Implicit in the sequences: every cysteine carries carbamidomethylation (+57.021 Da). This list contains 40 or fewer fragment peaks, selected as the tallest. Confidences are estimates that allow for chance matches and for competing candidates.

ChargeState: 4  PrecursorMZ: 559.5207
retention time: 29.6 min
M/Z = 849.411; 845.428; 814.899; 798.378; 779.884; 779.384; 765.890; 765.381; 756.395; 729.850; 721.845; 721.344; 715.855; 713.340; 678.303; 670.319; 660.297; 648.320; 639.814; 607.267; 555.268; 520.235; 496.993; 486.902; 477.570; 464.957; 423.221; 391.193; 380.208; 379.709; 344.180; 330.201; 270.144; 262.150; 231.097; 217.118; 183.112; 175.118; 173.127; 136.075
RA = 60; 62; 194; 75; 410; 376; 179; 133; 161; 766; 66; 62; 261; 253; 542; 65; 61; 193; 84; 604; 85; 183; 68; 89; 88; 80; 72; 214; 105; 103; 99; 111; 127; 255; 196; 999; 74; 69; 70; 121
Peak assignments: 175.118 (y1 +R), 262.150 (y2 +S), 391.193 (y3 +E), 520.235 (y4 +E), 607.267 (y5 +S), 678.303 (y6 +A), 798.378 (y14(2+)), 670.319 (y17(3+) +RQE), 713.340 (y18(3+) +E), 648.320 (b11(2+)), 729.850 (b12(2+) +Y), 486.902 (b12(3+)), 779.384 (b13(2+) +V), 814.899 (b14(2+) +A), 660.297 (y6-18), 721.344 (b12-17(2+)), 849.411 (b15-18(2+)), 555.268 (prec-17(4+)), 136.075 (imm(Y)), 721.845 (b12-17(2+) M+1), 779.884 (b13(2+) M+1)
Proposed peptide: PERQESLDRPSYVASEESR, probability 99%
Monoisotopic mass: 2234.0564 Da | Explained intensity: 61% | Source protein: Ankyrin repeat and SOCS box protein 6 (ASB6, Q9NWX5) | Protein positions: 30-48 | Protein's organism: Homo sapiens | Observed mass: 2234.054 Da | Residues the ladder does not order: R3-E5, S6-S11

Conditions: Sample origin: Homo sapiens. Peptides were fragmented with HCD.